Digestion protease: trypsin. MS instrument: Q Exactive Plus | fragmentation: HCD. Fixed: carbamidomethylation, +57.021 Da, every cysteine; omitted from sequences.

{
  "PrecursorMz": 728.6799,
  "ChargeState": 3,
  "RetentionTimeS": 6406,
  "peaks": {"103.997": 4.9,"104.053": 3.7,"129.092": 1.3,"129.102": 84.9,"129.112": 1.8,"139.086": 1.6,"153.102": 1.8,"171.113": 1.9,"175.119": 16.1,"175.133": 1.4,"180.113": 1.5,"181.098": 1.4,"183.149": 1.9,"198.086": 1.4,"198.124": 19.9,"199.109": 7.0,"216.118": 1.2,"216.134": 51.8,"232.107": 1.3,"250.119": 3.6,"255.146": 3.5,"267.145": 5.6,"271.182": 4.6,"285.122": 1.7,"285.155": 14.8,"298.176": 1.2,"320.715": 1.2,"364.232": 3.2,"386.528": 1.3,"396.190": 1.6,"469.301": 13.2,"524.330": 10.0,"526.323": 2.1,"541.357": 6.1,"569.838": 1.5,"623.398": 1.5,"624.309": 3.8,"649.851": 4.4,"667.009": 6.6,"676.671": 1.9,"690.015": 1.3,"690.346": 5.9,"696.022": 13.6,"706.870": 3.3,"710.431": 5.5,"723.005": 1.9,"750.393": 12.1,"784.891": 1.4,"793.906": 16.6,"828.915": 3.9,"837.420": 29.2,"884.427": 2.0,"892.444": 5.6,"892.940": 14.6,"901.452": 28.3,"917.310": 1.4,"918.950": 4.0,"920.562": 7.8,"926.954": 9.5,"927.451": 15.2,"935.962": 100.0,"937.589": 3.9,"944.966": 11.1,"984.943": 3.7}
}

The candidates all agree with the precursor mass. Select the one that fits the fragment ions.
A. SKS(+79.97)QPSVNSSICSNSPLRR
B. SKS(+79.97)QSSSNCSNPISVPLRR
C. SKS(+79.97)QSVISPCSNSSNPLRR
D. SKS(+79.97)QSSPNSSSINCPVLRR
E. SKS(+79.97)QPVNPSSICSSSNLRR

Answer: B
The counts of b and y ions that match are 7 for A, 17 for B, 8 for C, 8 for D and 5 for E.

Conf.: 95%
Peak identities: 129.112: immonium R, 175.119: y1+, 198.124: b2-H2O+, 199.109: b2-NH3+, 216.134: b2+, 271.182: y4++, 285.155: b3-H3PO4+, 298.176: int(PIS), 320.715: y5++, 364.232: y6++, 469.301: y8++, 524.330: y4-NH3+, 526.323: y9++, 541.357: y4+, 569.838: y10++, 623.398: y5-NH3+, 649.851: y11++, 696.022: precursor-H3PO4+++, 706.870: y12++, 710.431: y6-NH3+, 723.005: precursor-NH3+++, 750.393: y13++, 784.891: y14-H2O++, 793.906: y14++, 828.915: y15-NH3++, 837.420: y15++, 892.444: y16-H2O++, 892.940: y16-NH3++, 901.452: y16++, 920.562: y8-NH3+, 935.962: y17-H3PO4++, 937.589: y8+, 984.943: y17++